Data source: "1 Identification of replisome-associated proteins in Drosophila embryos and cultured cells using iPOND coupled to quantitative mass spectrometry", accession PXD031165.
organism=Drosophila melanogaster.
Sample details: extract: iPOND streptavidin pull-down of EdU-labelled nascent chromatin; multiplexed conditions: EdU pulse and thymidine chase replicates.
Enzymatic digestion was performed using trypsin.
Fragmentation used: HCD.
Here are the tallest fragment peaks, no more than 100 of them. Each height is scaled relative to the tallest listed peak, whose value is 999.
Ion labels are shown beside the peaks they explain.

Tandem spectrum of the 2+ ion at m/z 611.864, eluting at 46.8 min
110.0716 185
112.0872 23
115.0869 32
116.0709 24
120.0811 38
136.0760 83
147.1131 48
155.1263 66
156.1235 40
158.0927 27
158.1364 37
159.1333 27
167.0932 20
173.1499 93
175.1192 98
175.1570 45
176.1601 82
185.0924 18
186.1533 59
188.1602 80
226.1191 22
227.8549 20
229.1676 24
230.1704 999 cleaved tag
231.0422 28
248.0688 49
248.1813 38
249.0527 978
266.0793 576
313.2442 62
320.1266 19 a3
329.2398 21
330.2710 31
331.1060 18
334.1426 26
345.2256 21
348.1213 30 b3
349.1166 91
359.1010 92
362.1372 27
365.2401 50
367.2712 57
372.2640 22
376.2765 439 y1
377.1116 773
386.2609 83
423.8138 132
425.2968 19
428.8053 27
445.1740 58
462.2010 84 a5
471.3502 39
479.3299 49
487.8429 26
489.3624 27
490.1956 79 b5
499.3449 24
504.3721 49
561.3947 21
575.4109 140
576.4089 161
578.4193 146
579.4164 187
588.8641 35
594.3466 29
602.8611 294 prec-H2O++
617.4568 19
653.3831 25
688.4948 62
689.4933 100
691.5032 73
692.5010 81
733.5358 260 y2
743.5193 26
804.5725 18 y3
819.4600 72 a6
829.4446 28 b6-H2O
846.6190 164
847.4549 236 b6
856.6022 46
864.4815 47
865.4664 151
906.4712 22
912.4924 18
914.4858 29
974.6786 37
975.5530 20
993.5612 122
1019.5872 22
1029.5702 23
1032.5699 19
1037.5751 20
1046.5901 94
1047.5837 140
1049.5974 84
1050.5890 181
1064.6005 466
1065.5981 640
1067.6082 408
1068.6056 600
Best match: (ac)-MSSAAK(tmt)K(tmt), good
Modified residues: acetylation on the N-terminus, a TMT 6/10/11-plex tag on K6 and a TMT 6/10/11-plex tag on K7
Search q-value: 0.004
Neutral mass: 1221.713 Da
Residues the ladder does not order: M1-S3